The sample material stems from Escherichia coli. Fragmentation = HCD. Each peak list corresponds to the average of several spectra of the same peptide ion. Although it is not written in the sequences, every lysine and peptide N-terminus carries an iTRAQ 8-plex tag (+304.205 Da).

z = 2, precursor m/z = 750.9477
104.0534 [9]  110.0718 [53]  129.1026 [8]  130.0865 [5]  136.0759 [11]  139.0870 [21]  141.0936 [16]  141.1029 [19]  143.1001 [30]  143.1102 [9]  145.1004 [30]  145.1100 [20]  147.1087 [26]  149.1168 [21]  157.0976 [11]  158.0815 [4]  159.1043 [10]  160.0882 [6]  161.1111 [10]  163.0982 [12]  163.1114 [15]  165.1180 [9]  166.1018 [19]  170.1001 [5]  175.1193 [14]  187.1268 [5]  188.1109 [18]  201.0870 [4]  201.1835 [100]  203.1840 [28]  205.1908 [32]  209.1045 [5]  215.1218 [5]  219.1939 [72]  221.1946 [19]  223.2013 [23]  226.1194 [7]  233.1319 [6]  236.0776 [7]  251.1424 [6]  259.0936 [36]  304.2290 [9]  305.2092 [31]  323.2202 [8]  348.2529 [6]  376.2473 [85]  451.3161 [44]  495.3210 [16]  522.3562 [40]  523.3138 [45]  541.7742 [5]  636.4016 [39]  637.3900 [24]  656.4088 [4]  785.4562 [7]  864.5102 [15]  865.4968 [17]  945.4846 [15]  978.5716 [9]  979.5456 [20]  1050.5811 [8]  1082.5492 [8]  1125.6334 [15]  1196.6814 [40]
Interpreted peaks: y1 = 451.3161, y2 = 522.3562, y3 = 637.3900, y5 = 865.4968, y6 = 978.5716, y7 = 1125.6334, b1 = 376.2473, b2 = 523.3138, b3 = 636.4016, b5 = 864.5102, b6 = 979.5456, b7 = 1050.5811, a1 = 348.2529, a2 = 495.3210, whole tag = 305.2092
Interpretation: AFLIDDAK
Confidence: very high
Also possible: none
Modified residues: only the fixed ones
Formula: C55[13C]14H113N15[15N]2O19
Share of listed intensity explained: 32%
Backbone bonds with an ion: 6 of 7
Protein: 4-hydroxy-3-methylbut-2-enyl diphosphate reductase (ispH, P62623)
Location: 242-249